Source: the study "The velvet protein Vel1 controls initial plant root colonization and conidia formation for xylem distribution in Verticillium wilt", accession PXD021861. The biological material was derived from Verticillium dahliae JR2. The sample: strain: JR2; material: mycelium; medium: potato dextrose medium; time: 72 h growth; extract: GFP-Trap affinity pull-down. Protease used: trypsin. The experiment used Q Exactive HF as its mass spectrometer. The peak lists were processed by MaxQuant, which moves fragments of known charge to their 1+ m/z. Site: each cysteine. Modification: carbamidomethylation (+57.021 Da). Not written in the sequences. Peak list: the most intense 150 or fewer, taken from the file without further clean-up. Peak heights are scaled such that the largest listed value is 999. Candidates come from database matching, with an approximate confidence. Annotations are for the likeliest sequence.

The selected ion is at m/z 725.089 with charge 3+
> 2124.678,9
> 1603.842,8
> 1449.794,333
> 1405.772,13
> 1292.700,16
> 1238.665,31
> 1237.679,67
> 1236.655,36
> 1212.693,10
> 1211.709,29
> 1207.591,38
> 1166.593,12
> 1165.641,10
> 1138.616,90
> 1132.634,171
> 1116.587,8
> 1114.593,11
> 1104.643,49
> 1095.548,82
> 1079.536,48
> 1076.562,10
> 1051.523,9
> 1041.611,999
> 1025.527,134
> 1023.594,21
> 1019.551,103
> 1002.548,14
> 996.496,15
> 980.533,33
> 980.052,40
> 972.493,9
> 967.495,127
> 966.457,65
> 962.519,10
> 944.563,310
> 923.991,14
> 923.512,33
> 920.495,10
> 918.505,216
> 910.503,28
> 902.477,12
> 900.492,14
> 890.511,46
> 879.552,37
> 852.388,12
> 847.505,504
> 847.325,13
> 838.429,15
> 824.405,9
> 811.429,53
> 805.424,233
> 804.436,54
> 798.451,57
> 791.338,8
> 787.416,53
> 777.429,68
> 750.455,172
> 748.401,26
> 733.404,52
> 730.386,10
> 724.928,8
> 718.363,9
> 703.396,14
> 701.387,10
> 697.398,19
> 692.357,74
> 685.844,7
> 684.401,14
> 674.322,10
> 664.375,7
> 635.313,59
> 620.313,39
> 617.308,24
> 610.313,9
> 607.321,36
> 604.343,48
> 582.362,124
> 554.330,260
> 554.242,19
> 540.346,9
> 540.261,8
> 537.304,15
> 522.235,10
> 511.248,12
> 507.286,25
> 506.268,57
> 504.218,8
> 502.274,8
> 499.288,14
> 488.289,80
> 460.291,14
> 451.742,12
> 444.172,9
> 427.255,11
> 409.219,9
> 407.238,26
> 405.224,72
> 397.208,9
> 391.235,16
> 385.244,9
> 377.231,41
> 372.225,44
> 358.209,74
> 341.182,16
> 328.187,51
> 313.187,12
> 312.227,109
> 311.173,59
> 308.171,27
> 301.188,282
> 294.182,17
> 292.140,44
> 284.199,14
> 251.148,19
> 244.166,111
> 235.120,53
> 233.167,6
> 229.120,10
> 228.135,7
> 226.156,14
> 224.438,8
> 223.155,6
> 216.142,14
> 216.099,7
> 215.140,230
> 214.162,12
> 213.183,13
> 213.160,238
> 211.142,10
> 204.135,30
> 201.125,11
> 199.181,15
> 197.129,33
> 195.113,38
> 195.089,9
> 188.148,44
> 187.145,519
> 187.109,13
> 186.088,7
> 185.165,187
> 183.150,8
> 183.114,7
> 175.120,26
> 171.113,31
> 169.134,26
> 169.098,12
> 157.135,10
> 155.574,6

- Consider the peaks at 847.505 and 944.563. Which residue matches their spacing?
  The two peaks differ by 97.058; this matches proline (P), residue mass 97.053.

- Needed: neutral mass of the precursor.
  The m/z less the proton mass (1.00728), all multiplied by 3, is 2172.245 Da.

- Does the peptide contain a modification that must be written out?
  No modification to report.

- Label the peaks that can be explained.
  * 1041.611 = y10
* 187.145 = a2
* 847.505 = y8
* 944.563 = y9
* 554.330 = y5
* 215.140 = b2
* 750.455 = y7
* 1132.634 = b11
* 244.166 = y2
* 1019.551 = b10
* 488.289 = internal-PPPPV
* 358.209 = y3
* 405.224 = internal-PHGI
* 311.173 = internal-PVN
* 235.120 = internal-PH
* 1104.643 = a11
* 604.343 = internal-PPVPVN
* 292.140 = internal-PHG
* 188.148 = a2+i
* 980.052 = y19(2+)
* 195.113 = internal-PP
* 197.129 = b2-H2O
* 923.512 = y18(2+)
* 171.113 = internal-LG
* 1211.709 = y12
* 308.171 = internal-HGI
* 294.182 = internal-PPV
* 391.235 = internal-PPPV
* 341.182 = y3-NH3
* 537.304 = y5-NH3
* 226.156 = y2-H2O
* 216.142 = b2+i
* 284.199 = internal-LLG
* 703.396 = b14-H2O(2+)
* 1405.772 = b14-H2O
* 962.519 = b9
* 195.089 = internal-HG
* 385.244 = b4
* 502.274 = internal-PHGIP

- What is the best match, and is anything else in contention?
  TLLGLETPHGIPPPPVPVNPK (confidence 90%)

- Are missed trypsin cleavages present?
  None present.

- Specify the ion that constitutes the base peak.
  The annotation at m/z 1041.611 is y10, which stands for the last 10 residues (PPPPVPVNPK), charge 1+.

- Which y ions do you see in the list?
  y2, y3, y5, y7, y8, y9, y10, y12, y18 and y19.